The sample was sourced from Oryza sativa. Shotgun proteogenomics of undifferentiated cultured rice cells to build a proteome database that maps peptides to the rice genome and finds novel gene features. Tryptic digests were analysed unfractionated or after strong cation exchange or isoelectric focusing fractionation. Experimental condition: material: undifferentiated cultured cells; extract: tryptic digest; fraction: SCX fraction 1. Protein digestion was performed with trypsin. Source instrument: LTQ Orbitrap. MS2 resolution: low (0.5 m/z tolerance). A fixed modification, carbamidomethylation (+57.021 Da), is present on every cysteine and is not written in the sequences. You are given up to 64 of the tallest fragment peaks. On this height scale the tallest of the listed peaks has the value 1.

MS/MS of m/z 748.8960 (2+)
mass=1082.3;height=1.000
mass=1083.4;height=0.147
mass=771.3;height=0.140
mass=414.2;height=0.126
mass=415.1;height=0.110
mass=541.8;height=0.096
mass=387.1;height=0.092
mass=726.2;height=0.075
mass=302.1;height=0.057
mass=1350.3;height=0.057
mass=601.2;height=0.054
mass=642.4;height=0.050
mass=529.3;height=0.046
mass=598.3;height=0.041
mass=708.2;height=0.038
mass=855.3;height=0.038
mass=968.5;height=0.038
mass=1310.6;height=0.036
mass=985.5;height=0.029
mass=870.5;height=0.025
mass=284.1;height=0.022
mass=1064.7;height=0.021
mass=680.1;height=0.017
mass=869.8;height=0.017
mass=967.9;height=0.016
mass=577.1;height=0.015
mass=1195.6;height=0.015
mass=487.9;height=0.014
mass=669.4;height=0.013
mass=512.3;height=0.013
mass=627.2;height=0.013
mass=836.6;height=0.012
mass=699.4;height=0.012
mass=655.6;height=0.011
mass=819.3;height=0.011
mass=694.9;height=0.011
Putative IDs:
- VSDLPDVELDPAVK	almost certain, 99%
Molecular formula: C66H109N15O24
Monoisotopic mass: 1495.7770 Da
Precursor mass error: +0.3 ppm
Share of listed intensity explained: 76%
Cleavages seen: 9 of 13
From protein: Histidinol dehydrogenase, chloroplastic (HDH, Q5NAY4)
Protein's organism: Oryza sativa
Measured neutral mass: 1495.777 Da
Peak labels: y10 (1082.3) | y7 (771.3) | y4 (414.2) | y10(2+) (541.8) | a4 (387.1) | b7 (726.2) | b3 (302.1) | y6 (642.4) | y5 (529.3) | y11(2+) (598.3) | b7-18 (708.2) | b8 (855.3) | y12 (1310.6) | y9 (985.5) | y8 (870.5) | b3-18 (284.1) | b6 (627.2)